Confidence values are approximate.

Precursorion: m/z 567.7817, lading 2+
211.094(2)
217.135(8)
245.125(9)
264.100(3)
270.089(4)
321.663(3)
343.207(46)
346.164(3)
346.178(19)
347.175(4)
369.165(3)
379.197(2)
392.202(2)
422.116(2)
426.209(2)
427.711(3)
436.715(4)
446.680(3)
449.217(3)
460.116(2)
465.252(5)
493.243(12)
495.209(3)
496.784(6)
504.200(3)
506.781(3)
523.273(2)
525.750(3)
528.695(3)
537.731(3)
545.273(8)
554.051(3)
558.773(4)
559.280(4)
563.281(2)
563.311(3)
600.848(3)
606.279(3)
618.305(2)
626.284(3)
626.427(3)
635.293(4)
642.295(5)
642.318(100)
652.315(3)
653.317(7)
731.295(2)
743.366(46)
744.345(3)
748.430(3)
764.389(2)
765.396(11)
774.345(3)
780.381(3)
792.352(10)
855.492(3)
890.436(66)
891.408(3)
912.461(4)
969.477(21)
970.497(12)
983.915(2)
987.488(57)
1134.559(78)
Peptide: FPFTPSDPAR
Certainty: 0.99
PTMs: none; Precursor mass error: -1.5 ppm; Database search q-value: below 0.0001; From protein: Glutamine-dependent NAD(+) synthetase (nadE, A0A0H3CE54); Location: 329-338
Identified fragments: 343.207 = y3; 545.273 = y5; 642.318 = y6; 321.663 = y6++; 743.366 = y7; 890.436 = y8; 987.488 = y9; 245.125 = b2; 392.202 = b3; 493.243 = b4; 792.352 = b7; 436.715 = y8-H2O++; 969.477 = y9-H2O; 774.345 = b7-H2O; 217.135 = a2; 465.252 = a4; 558.773 = prec-H2O++; 1134.559 = prec; 559.280 = prec-H2O++ isotope

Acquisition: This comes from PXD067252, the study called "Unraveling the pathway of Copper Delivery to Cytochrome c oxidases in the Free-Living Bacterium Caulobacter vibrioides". Sample species: Caulobacter vibrioides NA1000. Sample conditions: strain: NA1000; material: whole cells. Proteolytic enzyme: trypsin. What were the spectra measured on? timsTOF Pro.